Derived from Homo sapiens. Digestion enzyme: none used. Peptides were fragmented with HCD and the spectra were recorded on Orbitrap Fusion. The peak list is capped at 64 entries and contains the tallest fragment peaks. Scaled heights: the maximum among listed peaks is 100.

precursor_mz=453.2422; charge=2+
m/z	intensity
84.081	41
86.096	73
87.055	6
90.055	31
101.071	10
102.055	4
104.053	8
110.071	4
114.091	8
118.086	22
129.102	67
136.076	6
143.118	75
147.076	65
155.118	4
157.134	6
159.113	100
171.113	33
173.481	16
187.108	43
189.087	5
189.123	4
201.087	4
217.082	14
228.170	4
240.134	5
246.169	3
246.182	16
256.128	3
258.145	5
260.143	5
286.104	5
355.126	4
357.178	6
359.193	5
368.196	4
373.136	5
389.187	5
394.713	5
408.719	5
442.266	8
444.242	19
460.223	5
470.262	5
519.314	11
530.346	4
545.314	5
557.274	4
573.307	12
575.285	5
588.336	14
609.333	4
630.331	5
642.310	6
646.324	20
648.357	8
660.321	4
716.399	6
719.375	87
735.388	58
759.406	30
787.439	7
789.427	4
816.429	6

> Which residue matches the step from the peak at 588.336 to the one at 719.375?
Peak-to-peak difference 131.039; matches methionine (M), residue mass 131.040.

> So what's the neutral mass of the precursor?
904.470 Da = 2 × (m/z − 1.00728).

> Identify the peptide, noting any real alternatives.
- SVMKEAIGA (near certain, 99%)

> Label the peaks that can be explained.
y1	90.055
y2	147.076
y6	588.336
y7	719.375
b2	187.108
b5	575.285
b6	646.324
b7	759.406
b8	816.429
b8++	408.719
b5-H2O	557.274
a2	159.113
internal EA	201.087
internal MK	260.143
internal MKE	389.187
internal KEAI	442.266
internal MKEA	460.223
immonium K-NH3	84.081
immonium L/I	86.096
immonium E	102.055
immonium M	104.053
Further peaks fit a co-eluting peptide: GLSESSVKV/2 at m/z 453.25, with y1 118.086, b2 171.113, y2 246.182, b3 258.145, y5 519.314, y6 648.357, b7 660.321, y7 735.388